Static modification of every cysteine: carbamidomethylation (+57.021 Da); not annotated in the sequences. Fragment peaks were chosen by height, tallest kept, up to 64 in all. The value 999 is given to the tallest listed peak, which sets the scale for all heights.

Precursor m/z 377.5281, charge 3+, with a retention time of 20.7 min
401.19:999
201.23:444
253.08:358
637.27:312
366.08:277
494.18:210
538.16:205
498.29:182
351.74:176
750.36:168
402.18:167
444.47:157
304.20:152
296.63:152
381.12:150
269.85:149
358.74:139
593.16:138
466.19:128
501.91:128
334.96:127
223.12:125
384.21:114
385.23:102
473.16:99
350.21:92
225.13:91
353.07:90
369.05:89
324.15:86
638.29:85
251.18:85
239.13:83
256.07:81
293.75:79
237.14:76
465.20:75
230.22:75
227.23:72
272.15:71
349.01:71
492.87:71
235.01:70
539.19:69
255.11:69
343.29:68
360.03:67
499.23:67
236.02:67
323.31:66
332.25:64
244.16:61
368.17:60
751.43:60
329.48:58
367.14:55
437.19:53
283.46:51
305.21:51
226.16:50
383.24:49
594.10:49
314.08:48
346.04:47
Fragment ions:
y3	401.19
y3(2+)	201.23
y5	637.27
b5	494.18
y4	538.16
y6	750.36
y3 13C	402.18
y7(2+)	444.47
y2	304.20
b4	381.12
b6	593.16
y8(2+)	501.91
y5 13C	638.29
y4 13C	539.19
y6 13C	751.43
y3-H2O	383.24
b6 13C	594.10
Candidate peptides:
- GADHIVHPER: 99%
Precursor mass error: -0.3 ppm
Species: Bacillus subtilis
Observed mass: 1129.562 Da
Peptide ends: one end was not made by the enzyme
Residues whose order the peaks leave open: G1-A2, E9-R10

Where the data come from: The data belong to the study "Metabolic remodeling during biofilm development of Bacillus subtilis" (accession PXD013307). The sample was sourced from Bacillus subtilis subsp. subtilis NCIB 3610 = ATCC 6051 = DSM 10. Sample conditions: strain: NCIB 3610; material: pellicle biofilm cells; time: 28 h. Protein digestion was performed with trypsin. Fragmentation was carried out by HCD. Fragment m/z values are accurate only to about 0.5.